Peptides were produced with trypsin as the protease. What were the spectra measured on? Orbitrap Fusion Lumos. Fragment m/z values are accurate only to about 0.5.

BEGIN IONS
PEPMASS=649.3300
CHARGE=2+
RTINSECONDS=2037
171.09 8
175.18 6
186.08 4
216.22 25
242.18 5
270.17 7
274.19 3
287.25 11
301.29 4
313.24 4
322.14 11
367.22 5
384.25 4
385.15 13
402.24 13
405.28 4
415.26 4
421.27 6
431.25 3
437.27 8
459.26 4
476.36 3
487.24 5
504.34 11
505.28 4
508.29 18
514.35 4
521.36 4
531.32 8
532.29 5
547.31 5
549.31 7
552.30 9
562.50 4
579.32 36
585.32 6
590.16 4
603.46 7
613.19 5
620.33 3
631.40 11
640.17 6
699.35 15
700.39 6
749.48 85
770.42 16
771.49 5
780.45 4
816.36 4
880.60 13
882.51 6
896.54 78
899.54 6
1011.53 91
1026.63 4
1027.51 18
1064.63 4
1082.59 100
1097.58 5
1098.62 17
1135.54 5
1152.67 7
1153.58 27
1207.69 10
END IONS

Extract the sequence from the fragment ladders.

From precursor m/z 649.3300 and charge 2+, the neutral mass comes to 1296.645 Da.

y ladder, read from the C-terminal end, beginning with water plus a proton (19.018):
y1 175.18: +156.16 = R
y2 274.19: +99.01 = V
y3 421.27: +147.08 = F
y4 508.29: +87.02 = S
y5 579.32: +71.03 = A
y7 749.48: +170.16 = a gap that fits A + V, or G + L/I (order open)
y8 896.54: +147.06 = F
y9 1011.53: +114.99 = D
y10 1082.59: +71.06 = A
What is left from the last y ion to MH+: 215.06 = a gap that fits K/Q + S, or N + T (order open)

b series read N-terminus first; origin at a proton (1.007):
b2 216.22: +215.21 = a gap that fits K/Q + S, or N + T (order open)
b3 287.25: +71.03 = A
b4 402.24: +114.99 = D
b5 549.31: +147.07 = F

That gives (215.21 Da)ADF(170.16 Da)ASFVR; these steps do not settle the rest.

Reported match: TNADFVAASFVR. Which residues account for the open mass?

- TN: calculated 215.091, observed 215.21
- VA: calculated 170.106, observed 170.16
The whole peptide comes to 1296.646 Da, against 1296.645 measured.

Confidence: 99%
Peak assignments: 175.18 y1; 274.19 y2; 421.27 y3; 508.29 y4; 579.32 y5; 749.48 y7; 896.54 y8; 1011.53 y9; 1082.59 y10; 216.22 b2; 287.25 b3; 402.24 b4; 549.31 b5; 1064.63 y10-H2O; 270.17 b3-NH3; 384.25 b4-H2O; 385.15 b4-NH3; 531.32 b5-H2O; 631.40 b6-NH3; 521.36 a5; 620.33 a6